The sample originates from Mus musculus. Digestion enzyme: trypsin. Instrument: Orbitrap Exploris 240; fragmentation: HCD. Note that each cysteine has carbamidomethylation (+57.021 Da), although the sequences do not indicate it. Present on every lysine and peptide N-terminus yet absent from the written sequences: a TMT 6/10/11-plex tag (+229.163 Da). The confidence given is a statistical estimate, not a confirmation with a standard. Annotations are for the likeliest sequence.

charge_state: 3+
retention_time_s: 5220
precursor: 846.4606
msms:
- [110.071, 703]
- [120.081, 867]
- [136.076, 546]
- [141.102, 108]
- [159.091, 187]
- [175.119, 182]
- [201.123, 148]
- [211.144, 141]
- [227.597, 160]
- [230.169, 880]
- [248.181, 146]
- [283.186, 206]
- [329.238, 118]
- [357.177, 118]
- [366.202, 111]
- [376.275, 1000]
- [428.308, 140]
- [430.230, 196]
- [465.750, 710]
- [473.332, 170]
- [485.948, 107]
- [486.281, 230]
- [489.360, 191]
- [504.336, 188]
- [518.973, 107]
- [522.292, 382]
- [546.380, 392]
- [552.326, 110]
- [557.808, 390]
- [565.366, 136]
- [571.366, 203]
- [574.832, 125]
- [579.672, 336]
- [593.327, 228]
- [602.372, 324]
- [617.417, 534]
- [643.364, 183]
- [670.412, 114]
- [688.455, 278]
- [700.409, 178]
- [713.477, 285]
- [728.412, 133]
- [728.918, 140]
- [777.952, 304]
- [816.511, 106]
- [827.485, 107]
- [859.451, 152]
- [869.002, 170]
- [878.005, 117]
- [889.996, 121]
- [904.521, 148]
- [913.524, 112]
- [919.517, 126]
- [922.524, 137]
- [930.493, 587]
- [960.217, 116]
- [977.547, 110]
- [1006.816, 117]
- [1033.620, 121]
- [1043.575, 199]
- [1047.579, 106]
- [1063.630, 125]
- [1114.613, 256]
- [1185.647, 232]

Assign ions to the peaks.
136.08 -> imm Y, 230.17 -> whole tag, 376.28 -> y1, 489.36 -> y2, 546.38 -> y3, 571.37 -> b3, 617.42 -> y4, 688.46 -> y5, 816.51 -> y6, 859.45 -> b5, 930.49 -> b6, 1043.58 -> b7, 1047.58 -> y8, 1114.61 -> b8, 1185.65 -> b9

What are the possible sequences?
DILCQALAAYAAACQAAGIK
Certainty: 0.99
Other possibilities: none